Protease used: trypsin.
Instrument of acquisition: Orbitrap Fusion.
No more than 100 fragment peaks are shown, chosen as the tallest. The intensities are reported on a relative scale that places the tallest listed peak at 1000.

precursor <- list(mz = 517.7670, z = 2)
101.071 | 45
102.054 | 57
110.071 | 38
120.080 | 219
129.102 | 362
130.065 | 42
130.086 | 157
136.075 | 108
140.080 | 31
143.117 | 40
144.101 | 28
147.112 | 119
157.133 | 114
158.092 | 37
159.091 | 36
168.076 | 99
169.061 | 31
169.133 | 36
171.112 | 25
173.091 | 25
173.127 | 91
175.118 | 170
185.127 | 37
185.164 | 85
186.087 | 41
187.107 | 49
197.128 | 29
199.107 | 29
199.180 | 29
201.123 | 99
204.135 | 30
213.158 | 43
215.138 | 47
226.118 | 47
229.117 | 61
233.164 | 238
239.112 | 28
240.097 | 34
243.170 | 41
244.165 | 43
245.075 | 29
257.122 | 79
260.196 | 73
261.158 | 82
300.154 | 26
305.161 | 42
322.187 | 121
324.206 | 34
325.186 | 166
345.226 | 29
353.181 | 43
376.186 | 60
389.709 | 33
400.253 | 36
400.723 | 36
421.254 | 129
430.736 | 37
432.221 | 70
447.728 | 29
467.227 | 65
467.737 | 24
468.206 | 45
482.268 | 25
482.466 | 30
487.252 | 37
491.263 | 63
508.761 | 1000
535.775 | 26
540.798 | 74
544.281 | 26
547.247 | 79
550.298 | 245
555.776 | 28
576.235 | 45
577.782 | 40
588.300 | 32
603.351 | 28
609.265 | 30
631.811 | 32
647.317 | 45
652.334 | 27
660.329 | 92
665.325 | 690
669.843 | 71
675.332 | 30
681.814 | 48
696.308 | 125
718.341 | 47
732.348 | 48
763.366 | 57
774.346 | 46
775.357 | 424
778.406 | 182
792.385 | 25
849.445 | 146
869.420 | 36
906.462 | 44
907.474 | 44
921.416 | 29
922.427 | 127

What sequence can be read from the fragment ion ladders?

Precursor: m/z 517.7670; charge: 2+; neutral mass: 1033.519 Da.

y series (read from the C-terminus; start 19.018, water plus a proton):
y1 175.118: +156.100 = R
y2 322.187: +147.069 = F
y3 421.254: +99.067 = V
y4 550.298: +129.044 = E
y5 665.325: +115.027 = D
y6 778.406: +113.081 = L/I
y7 849.445: +71.039 = A
y8 906.462: +57.017 = G
Spacing between the final y ion and MH+: 128.06 = Q

Beginning at a proton (1.007), read the b ions from the N-terminus:
b2 186.087: +185.080 = a gap, perhaps A + N, or G + Q
b3 257.122: +71.035 = A

Assigned peptide QGAIDEVFR, theoretical mass 1033.519 Da. The masses do not tell L from I, so that choice is not read from the ladders.

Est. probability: 99%
Ion assignments: a1 101.071, Imm-E 102.054, Imm-F 120.080, int. AI-CO 157.133, a2 158.092, b2-H2O 168.076, b2-NH3 169.061, y1 175.118, int. AI 185.127, b2 186.087, int. ID-CO 201.123, int. ID 229.117, b3-H2O 239.112, b3-NH3 240.097, int. DE 245.075, b3 257.122, int. AID 300.154, y2-NH3 305.161, y2 322.187, b4-NH3 353.181, y6^2 389.709, y3 421.254, b5-H2O 467.227, b5-NH3 468.206, p-H2O^2 508.761, y4 550.298, y5-H2O 647.317, y5 665.325, b7-NH3 696.308, y6 778.406, y7 849.445, y8 906.462
Looks chimeric with: IFDIDEGAR [z=2] - b2 261.158, b3 376.186, y4 432.221, y5 547.247, y6 660.329, y7 775.357, y8 922.427